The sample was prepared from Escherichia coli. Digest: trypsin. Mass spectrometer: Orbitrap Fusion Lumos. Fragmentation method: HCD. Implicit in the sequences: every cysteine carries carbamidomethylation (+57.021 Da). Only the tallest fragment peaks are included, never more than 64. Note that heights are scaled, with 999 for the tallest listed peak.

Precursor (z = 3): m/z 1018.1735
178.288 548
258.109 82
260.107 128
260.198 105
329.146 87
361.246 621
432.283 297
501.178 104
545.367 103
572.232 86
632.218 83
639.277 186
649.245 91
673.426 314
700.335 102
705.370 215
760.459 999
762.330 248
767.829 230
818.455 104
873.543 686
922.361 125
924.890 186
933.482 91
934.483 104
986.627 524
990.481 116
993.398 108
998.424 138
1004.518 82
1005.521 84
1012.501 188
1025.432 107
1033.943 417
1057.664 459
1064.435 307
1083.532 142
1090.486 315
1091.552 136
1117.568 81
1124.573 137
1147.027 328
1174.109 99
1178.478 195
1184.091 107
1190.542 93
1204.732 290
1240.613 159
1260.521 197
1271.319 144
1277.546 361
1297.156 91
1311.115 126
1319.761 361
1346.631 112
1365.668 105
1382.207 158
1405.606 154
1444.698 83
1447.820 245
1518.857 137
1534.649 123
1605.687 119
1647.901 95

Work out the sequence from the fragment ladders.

Neutral mass 3051.499 Da (precursor m/z 1018.1735, 3+).

y-ion ladder, read starting at the C-terminus, from H2O plus a proton (19.018):
y2 260.198: +241.180 = perhaps K + L/I (order unknown)
y3 361.246: +101.048 = T
y4 432.283: +71.037 = A
y5 545.367: +113.084 = L/I
y6 673.426: +128.059 = Q
y7 760.459: +87.033 = S
y8 873.543: +113.084 = L/I
y9 986.627: +113.084 = L/I
y10 1057.664: +71.037 = A
y11 1204.732: +147.068 = F
y12 1319.761: +115.029 = D
y13 1447.820: +128.059 = Q
y14 1518.857: +71.037 = A
y15 1647.901: +129.044 = E
Remaining mass between the last y ion and MH+: 1404.60 = an unread stretch

From the N-terminus, the b series, with one proton (1.007) as its origin:
b? 649.245: +648.238 = an unread stretch
b? 762.330: +113.085 = L/I
b? 922.361: +160.031 = C(+57.02)
b? 993.398: +71.037 = A
b? 1064.435: +71.037 = A
b? 1178.478: +114.043 = N
b? 1277.546: +99.068 = V
b? 1405.606: +128.060 = Q
b? 1534.649: +129.043 = E
b? 1605.687: +71.038 = A

These singly charged ions give only part of the sequence: [648.238]LCAANVQEAQDFALLSQLAT[241.180]. L stands for leucine or isoleucine, which have the same mass.

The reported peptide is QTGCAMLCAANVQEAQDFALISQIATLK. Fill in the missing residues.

The gap of 648.238 is QTGC[Carbamidomethyl]AM, calculated 648.236.
The gap of 241.180 is LK, calculated 241.179.
The whole peptide comes to 3051.483 Da, against 3051.499 measured.

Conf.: 98%
Annotation: internal QE 258.109, y2 260.198, internal QEA 329.146, y3 361.246, y4 432.283, b5-NH3 501.178, y5 545.367, b6-NH3 632.218, b6 649.245, y6 673.426, y7 760.459, b7 762.330, y8 873.543, b8 922.361, y9 986.627, b9 993.398, p-NH3^3 1012.501, y10 1057.664, b10 1064.435, b11 1178.478, y11 1204.732, b12-NH3 1260.521, b12 1277.546, y12 1319.761, b13 1405.606, y13 1447.820, y14 1518.857, b14 1534.649, b15 1605.687, y15 1647.901